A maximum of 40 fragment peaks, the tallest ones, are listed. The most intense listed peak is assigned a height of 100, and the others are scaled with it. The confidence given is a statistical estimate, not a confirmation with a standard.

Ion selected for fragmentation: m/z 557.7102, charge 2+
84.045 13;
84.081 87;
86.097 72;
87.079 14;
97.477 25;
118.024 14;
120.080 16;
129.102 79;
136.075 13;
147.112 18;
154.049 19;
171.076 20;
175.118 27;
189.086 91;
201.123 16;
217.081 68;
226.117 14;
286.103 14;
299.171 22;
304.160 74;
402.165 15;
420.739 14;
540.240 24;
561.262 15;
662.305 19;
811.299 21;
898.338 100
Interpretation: SESC[+45.9877]TAADER
P(correct): 99%
Molecular formula: C40H67N13O20S2 | Intensity explained: 49% | Backbone bonds with an ion: 6 of 9 | Source protein: COPII coat assembly protein SEC16 (SEC16, P48415) | Species: Saccharomyces cerevisiae | Precursor neutral mass: 1113.406 Da | Order not fixed by the main ion series: S1-E2, A6-D8
Fragment annotation: 84.05 -> imm E-H2O; 175.12 -> y1; 189.09 -> a2; 217.08 -> b2; 286.10 -> b3-H2O; 304.16 -> y2; 402.17 -> y3-NH3; 561.26 -> y5; 662.31 -> y6; 811.30 -> y7; 898.34 -> y8

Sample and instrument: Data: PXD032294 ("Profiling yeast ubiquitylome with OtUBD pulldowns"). The sample under study is from Saccharomyces cerevisiae. Recorded for this sample: material: whole cell lysate, affinity pulldown eluate; medium: YPD; time: mid-exponential phase. Proteolysis was carried out with trypsin. Acquisition instrument: Q Exactive.